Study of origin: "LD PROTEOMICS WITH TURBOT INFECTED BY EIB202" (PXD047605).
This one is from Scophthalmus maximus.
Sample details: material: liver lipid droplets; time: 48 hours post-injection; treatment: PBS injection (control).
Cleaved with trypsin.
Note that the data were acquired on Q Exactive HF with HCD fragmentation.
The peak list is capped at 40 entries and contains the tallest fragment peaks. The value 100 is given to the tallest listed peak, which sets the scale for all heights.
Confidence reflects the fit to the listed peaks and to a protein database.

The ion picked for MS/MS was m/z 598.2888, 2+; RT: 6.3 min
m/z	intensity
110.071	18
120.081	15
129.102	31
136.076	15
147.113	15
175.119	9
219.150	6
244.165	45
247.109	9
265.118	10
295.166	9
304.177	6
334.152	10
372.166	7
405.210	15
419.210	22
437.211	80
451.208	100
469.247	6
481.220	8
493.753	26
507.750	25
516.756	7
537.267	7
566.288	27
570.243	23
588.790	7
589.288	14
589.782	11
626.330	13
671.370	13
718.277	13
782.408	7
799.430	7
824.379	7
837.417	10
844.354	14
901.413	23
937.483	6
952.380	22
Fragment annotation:
  295.17 y2 +IY
  626.33 y5 +PPH
  570.24 b4
  334.15 b5++ +P
  901.41 b7 +PH
  451.21 b7++
  507.75 b8++ +I
  837.42 b7-CH4SO
  566.29 prec-CH4SO++
  589.29 prec-H2O++
  589.78 prec-NH3++
  110.07 Imm-H
  136.08 Imm-Y
Sequence: RHEM(ox)PPHIY
Certainty: probable
Modifications: oxidation on M4
Formula: C53H78N16O14S
Calculated mass: 1194.5604 Da
Precursor error: +2.2 ppm
Explained intensity: 42%
Cleavages seen: 4 of 8
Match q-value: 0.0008
Neutral mass: 1194.563 Da
Termini: one end was not made by the enzyme
Stretches of unproven order: R1-M4, P6-H7